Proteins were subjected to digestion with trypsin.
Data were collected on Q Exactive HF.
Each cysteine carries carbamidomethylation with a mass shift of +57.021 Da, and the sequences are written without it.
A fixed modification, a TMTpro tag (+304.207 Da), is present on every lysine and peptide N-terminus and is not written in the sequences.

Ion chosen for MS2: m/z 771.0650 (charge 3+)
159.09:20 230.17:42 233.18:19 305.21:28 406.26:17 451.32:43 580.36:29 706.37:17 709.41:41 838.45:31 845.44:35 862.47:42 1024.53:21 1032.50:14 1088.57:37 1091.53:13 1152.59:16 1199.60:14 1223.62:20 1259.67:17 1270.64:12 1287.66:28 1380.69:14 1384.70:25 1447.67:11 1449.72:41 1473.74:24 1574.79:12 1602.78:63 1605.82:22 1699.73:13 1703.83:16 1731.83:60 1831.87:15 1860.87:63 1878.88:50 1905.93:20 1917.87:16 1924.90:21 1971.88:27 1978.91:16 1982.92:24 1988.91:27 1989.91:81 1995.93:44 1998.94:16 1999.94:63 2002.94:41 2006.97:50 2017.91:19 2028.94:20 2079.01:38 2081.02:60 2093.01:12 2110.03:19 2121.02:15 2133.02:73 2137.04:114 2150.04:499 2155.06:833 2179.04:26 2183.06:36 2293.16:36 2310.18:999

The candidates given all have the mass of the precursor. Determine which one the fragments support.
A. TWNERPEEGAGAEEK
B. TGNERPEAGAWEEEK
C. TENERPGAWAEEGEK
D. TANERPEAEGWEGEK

B; TGNERPEAGAWEEEK. For the b and y ions, the match counts are 11 for A, 19 for B, 9 for C and 6 for D.

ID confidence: high, 99%
Interpreted peaks:
ion	m/z
y(1)	451.32
y(2)	580.36
y(3)	709.41
y(4)	838.45
y(5)	1024.53
y(7)	1152.59
y(8)	1223.62
y(10)	1449.72
y(11)	1605.82
y(14)	1905.93
b(1)	406.26
b(4)	706.37
b(5)	862.47
b(7)	1088.57
b(10)	1287.66
b(11)	1473.74
b(12)	1602.78
b(13)	1731.83
b(14)	1860.87
y(13)-NH3	1831.87
b(5)-NH3	845.44
b(9)-NH3	1199.60
b(10)-NH3	1270.64
a(10)	1259.67
a(12)	1574.79
a(13)	1703.83
W immonium	159.09
intact tag	305.21